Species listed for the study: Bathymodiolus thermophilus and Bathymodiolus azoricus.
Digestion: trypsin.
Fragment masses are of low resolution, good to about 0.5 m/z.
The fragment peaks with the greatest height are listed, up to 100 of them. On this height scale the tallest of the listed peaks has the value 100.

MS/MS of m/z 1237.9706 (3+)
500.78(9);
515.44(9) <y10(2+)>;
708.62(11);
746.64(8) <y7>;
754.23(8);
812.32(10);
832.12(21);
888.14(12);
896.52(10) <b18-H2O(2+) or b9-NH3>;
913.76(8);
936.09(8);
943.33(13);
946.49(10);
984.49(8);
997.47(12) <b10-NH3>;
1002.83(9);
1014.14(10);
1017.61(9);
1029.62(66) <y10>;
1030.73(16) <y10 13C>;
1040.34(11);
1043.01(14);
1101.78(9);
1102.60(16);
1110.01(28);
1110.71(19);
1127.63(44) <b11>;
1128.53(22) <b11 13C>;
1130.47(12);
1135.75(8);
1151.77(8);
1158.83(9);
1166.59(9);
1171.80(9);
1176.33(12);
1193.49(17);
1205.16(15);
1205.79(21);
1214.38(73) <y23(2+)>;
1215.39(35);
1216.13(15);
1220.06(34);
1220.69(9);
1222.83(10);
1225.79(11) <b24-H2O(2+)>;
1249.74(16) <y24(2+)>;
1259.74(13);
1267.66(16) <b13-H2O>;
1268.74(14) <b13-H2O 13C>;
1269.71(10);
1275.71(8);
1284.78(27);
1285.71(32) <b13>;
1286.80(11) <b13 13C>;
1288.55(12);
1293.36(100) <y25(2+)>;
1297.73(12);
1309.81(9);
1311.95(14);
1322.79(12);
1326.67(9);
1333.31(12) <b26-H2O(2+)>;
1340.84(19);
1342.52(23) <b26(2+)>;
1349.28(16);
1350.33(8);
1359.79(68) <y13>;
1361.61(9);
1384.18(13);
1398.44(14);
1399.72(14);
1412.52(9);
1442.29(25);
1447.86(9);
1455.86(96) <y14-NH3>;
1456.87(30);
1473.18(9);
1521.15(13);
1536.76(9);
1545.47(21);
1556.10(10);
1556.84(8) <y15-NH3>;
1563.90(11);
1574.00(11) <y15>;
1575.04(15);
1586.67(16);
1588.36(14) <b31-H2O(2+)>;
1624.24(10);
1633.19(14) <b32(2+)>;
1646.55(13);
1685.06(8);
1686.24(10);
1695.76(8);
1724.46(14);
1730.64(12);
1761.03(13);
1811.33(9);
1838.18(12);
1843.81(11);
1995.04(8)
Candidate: NAIGNNTDLTISAPNITVTDITIDNTPSVINAEATK
Assignment confidence: probable
Also possible: n/a
PTMs: none
Precursor error: +1.3 ppm
Bonds covered: 8 of 35
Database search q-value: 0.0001
Measured neutral mass: 3710.890 Da